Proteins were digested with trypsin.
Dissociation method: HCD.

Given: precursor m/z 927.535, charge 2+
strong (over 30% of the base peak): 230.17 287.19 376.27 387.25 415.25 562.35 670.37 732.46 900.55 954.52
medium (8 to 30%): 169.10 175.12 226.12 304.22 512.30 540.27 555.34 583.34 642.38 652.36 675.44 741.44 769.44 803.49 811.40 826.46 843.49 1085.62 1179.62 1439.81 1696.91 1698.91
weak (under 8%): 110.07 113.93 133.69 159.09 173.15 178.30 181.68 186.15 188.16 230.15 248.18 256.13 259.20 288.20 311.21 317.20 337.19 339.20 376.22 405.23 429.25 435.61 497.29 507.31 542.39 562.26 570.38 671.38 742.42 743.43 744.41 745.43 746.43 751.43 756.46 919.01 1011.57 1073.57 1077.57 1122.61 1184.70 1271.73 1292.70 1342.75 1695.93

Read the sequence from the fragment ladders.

The precursor's neutral mass is 1853.055 Da, given m/z 927.535 and charge 2+.

Take water plus a proton (19.018) as the start and read the y series from the C-terminus:
y1 376.27: +357.25 = K(+229.16)
y2 562.35: +186.08 = W
y3 675.44: +113.09 = L/I
y4 732.46: +57.02 = G
y5 803.49: +71.03 = A
y6 900.55: +97.06 = P
y8 1085.62: +185.07 = a gap that may be A + N, or G + Q (this step gives no order)
y9 1184.70: +99.08 = V
y10 1271.73: +87.03 = S
y12 1439.81: +168.08 = a gap that may be A + P (this step gives no order)
From the final y ion to the full peptide (MH+): 414.25 = a gap that may be A + N, or G + Q, after taking off the terminal +229.16 (this step gives no order)

b ladder, starting at 1.007 for a proton, read from the N-terminus:
b1 287.19: +286.18 = G with the terminal +229.16
b2 415.25: +128.06 = Q
b3 512.30: +97.05 = P
b4 583.34: +71.04 = A
b5 670.37: +87.03 = S
b6 769.44: +99.07 = V
b7 826.46: +57.02 = G
b8 954.52: +128.06 = Q
b10 1122.61: +168.09 = a gap that may be A + P (this step gives no order)
b11 1179.62: +57.01 = G
b12 1292.70: +113.08 = L/I
Last b ion to MH+ minus water: 543.35 = a gap that may be K(+229.16) + W (this step gives no order)

The peptide comes out as [TMT6plex]-GQPASVGQPAGIWK[TMT6plex], calculated mass 1853.057 Da. The steps do not tell L from I, so the letters chosen there are not shown by the ladders.

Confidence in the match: 0.99
Marked peaks: Imm-W at 159.09 | int. PA at 169.10 | int. QP at 226.12 | intact tag at 230.17 | int. PAS at 256.13 | a1 at 259.20 | b1 at 287.19 | int. PAGI at 339.20 | y1 at 376.27 | a2 at 387.25 | b2 at 415.25 | b3 at 512.30 | int. PASVGQ at 540.27 | a4 at 555.34 | y2 at 562.35 | b4 at 583.34 | a5 at 642.38 | b5-H2O at 652.36 | b5 at 670.37 | y3 at 675.44 | y4 at 732.46 | a6 at 741.44 | b6 at 769.44 | y5 at 803.49 | b7 at 826.46 | y6 at 900.55 | b8 at 954.52 | y7-NH3 at 1011.57 | y8 at 1085.62 | b10 at 1122.61 | b11 at 1179.62 | y9 at 1184.70 | y10 at 1271.73 | b12 at 1292.70 | y12 at 1439.81